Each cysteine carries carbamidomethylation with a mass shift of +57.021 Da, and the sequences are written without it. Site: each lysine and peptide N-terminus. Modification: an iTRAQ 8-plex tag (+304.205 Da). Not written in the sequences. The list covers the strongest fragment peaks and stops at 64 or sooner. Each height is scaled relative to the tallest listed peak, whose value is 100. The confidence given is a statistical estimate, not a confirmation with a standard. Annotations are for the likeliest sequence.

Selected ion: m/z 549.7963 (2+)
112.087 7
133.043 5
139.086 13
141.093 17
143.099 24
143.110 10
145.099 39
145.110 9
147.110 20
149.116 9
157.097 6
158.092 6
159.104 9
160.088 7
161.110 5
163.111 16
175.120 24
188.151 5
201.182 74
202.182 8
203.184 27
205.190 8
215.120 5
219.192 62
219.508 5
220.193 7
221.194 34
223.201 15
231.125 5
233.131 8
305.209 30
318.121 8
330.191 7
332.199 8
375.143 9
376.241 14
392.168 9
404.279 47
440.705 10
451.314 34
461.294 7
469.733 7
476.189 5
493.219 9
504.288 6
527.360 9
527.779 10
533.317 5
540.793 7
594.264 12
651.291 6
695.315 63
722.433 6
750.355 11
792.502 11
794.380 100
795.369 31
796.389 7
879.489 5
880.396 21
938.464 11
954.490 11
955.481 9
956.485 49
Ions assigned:
m/z 175.12: y1
m/z 392.17: y3
m/z 493.22: y4
m/z 594.26: y5
m/z 695.32: y6
m/z 404.28: b1
m/z 158.09: y1-NH3
m/z 318.12: y2-NH3
m/z 375.14: y3-NH3
m/z 476.19: y4-NH3
m/z 540.79: precursor-H2O 2+
m/z 112.09: imm. R-NH3
m/z 133.04: imm. C(cam)
Shortlist: {"VTTTGCR": "99%"}
PTMs: only the fixed ones; Error: -2.3 ppm; Specificity: one end was not made by the enzyme

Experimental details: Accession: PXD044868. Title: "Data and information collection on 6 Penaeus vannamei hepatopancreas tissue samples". In terms of species, the sample is from Penaeus vannamei. Sample details: material: hepatopancreas; treatment: white spot syndrome virus infection; time: 12 h post infection. Digestion enzyme: trypsin. Mass spectrometer: Q Exactive HF.